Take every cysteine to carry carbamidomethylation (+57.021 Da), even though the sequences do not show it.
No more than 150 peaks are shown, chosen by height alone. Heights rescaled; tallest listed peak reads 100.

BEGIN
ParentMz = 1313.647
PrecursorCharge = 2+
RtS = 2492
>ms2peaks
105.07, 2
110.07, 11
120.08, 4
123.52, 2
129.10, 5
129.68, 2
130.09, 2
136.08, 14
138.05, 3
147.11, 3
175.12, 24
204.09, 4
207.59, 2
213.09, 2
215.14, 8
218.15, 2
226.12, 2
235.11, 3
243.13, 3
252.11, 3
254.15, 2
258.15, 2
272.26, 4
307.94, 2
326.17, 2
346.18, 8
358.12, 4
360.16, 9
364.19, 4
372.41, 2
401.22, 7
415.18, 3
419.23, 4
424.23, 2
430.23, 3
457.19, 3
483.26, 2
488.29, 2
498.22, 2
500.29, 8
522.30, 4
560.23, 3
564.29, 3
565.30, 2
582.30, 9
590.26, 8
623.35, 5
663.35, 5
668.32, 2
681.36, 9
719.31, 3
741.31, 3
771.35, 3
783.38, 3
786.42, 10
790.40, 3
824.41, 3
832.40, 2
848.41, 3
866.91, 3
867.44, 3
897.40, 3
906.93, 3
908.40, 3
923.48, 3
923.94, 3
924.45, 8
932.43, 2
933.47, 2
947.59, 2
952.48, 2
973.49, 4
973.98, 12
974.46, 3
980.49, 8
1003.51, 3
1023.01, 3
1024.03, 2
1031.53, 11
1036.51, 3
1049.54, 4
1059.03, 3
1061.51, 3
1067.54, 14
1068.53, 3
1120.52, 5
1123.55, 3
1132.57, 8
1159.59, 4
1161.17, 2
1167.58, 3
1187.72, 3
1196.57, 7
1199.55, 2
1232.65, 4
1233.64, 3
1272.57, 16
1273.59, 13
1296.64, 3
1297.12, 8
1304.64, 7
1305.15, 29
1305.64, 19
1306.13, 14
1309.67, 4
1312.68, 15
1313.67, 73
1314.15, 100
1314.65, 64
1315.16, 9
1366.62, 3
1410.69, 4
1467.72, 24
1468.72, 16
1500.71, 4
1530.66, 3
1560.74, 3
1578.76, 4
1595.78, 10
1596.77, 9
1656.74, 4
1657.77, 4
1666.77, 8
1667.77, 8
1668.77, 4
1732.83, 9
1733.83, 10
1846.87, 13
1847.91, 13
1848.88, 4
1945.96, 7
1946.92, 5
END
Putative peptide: YSLFAVVNHQGTLESGHYTSFIR [high]
Modifications: none; Chemical formula: C120H176N32O35; Share of listed intensity explained: 38%; Bonds covered: 17 of 22; Stretches of unproven order: Y1-L3, F4-A5, S20-I22
Assigned peaks:
- precursor-17(2+), 1305.15
- y1, 175.12
- y13, 1467.72
- precursor-17(2+) 13C, 1305.64
- y13 13C, 1468.72
- y9, 1067.54
- Y immonium, 136.08
- y16, 1846.87
- b9, 1031.53
- H immonium, 110.07
- y14, 1595.78
- y6, 786.42
- y15 13C, 1733.83
- y15, 1732.83
- b6, 681.36
- y14 13C, 1596.77
- b5, 582.30
- b3-18, 346.18
- internal TL, 215.14
- y8, 980.49
- y17, 1945.96
- y10, 1196.57
- precursor-18(2+), 1304.64
- b6-18, 663.35
- y5, 623.35
- F immonium, 120.08
- internal SLFA, 419.23
- y17(2+), 973.49
- y14-17, 1578.76
- y19-18(2+), 1049.54
- y12, 1410.69
- y11, 1309.67
- b3, 364.19
- b10, 1159.59
- y4, 522.30
- y16(2+), 923.94
- internal LE, 243.13
- y18(2+), 1023.01
- y15(2+), 866.91
- y20-17(2+), 1123.55
- internal NH, 252.11
- y9 13C, 1068.53
- b5-18, 564.29
- y7, 923.48
- internal SF, 235.11

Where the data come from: The sample was sourced from Homo sapiens. Recorded for this sample: run type: fraction series; strain: MHCC97H; material: cells; health: hepatocellular carcinoma; method: Q Exactive, data-dependent LC-MS/MS. How were the ions fragmented? By HCD.